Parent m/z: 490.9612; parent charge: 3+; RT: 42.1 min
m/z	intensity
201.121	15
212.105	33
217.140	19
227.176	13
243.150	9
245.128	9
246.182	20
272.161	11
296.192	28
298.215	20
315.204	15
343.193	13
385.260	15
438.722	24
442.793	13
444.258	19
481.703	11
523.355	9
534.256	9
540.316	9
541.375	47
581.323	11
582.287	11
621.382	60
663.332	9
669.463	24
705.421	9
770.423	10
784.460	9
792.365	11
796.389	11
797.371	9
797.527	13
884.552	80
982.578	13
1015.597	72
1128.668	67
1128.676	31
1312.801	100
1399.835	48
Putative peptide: ASAILMSQKPVVVK
Confidence: 0.99
Modifications: none
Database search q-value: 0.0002
Protein match: Large ribosomal subunit protein eL28 (GSONMT00069769001, A0A060WGU3)
Location: 114-127
Species: Oncorhynchus mykiss
Measured neutral mass: 1469.862 Da
Residues the ladder does not order: P10-V12, V13-K14
Interpreted peaks:
m/z 212.105: b3-H2O
m/z 227.176: internal IL
m/z 246.182: y2
m/z 272.161: internal SAI
m/z 298.215: internal AIL
m/z 315.204: a4
m/z 343.193: b4
m/z 541.375: y5
m/z 621.382: y11^2
m/z 669.463: y6
m/z 797.527: y7
m/z 884.552: y8
m/z 1015.597: y9
m/z 1128.676: y10
m/z 1312.801: y12
m/z 1399.835: y13

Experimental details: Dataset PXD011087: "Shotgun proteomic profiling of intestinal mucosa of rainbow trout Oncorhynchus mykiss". Source species: Oncorhynchus mykiss. Sample details: material: posterior intestinal mucosa; treatment: Yersinia ruckeri biotype 2 (A7959-11) bath exposure; time: 3 days post exposure; extract: FASP tryptic digest. Peptides were produced with trypsin as the protease. Source instrument: TripleTOF 5600.